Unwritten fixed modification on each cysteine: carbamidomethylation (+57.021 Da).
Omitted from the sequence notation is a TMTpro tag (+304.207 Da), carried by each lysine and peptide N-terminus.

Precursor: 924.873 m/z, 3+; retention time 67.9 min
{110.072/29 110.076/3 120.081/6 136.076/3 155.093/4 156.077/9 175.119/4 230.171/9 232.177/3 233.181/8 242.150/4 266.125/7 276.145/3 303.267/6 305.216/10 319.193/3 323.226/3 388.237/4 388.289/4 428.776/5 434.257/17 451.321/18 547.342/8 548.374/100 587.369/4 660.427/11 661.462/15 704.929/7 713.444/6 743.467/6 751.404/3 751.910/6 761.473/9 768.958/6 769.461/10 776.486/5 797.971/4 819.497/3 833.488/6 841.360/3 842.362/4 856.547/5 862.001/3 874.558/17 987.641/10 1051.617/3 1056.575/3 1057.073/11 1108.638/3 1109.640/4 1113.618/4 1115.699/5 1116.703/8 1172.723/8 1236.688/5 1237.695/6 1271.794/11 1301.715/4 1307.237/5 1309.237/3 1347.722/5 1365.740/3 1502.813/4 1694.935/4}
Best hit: EILTLLQGVHQGAGFQDIPK
How sure: very high
PTMs: only the fixed ones
Bond coverage: 17 of 19
Source protein: Translin (TSN, Q15631)
Neutral mass: 2771.597 Da
Residues the ladder does not order: G12-A13, F15-Q16
Marked peaks: 548.374: y2 | 110.072: immonium H | 451.321: y1 | 874.558: b5 | 434.257: b1 | 661.462: y3 | 660.427: b3 | 1271.794: b9 | 987.641: b6 | 769.461: b11++ iso1 | 305.216: intact tag | 761.473: b4 | 1172.723: b8 | 547.342: b2 | 266.125: int HQ | 704.929: b10++ | 1237.695: y9 iso1 | 120.081: immonium F | 768.958: b11++ | 743.467: b4-H2O | 776.486: y4 | 1236.688: y9 | 856.547: b5-H2O | 1115.699: b7 | 1347.722: y10-NH3 | 1109.640: y7 iso1 | 242.150: int LQ | 1056.575: b17++ | 1108.638: y7 | 1051.617: y6 | 751.404: y11++

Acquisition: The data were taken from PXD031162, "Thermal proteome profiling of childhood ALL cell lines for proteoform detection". Organism: Homo sapiens. Experimental condition: material: cells; health: childhood B cell precursor acute lymphoblastic leukemia; extract: soluble protein after heat treatment; fraction: 55. Digestion protease: trypsin. Setup: Q Exactive HF, HCD.